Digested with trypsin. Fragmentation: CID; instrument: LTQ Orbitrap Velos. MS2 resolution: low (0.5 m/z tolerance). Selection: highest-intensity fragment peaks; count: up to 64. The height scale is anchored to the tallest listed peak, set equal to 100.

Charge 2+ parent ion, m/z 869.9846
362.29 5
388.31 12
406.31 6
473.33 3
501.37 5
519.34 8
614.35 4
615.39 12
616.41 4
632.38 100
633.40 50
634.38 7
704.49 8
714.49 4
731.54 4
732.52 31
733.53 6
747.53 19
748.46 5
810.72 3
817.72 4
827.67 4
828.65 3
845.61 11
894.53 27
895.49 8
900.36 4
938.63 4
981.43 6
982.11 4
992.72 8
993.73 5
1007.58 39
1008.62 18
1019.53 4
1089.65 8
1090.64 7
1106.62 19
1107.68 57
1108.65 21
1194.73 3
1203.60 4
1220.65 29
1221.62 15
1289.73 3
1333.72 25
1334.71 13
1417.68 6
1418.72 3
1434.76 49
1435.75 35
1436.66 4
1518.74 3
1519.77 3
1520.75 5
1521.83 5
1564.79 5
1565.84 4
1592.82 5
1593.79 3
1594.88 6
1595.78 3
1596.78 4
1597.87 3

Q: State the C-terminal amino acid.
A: Arginine, written R.

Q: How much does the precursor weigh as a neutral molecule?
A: The neutral mass is 1737.955 Da, from (m/z − 1.00728) × 2.

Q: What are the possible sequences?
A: (+304.21)-TLNVLFDSLQER
Estimated confidence: 99%
Alternatives: nothing close

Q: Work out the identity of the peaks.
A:
y5	632.38
b7	1107.68
y8	1007.58
b4	732.52
y10	1220.65
y7	894.53
y11	1333.72
b7 M+1	1108.65
y9	1106.62
y6	747.53
y8 M+1	1008.62
y10 M+1	1221.62
y11 M+1	1334.71
b3-18 or y5-17	615.39
b5	845.61
y7 M+1	895.49
b7-18	1089.65
b2	519.34
b6	992.72
a4	704.49
b4 M+1	733.53
b1	406.31
b6 M+1	993.73
y6 M+1	748.46
b11	1564.79
b2-18	501.37
y5-18	614.35
y10-17	1203.60
b4-18	714.49
a5	817.72
b5-18	827.67
b11 M+1	1565.84
b9-18	1289.73
b8	1194.73

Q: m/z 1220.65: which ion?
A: The peak at m/z 1220.65 belongs to y10, i.e. the last 10 residues (NVLFDSLQER), charge 1+.

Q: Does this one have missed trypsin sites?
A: None were missed.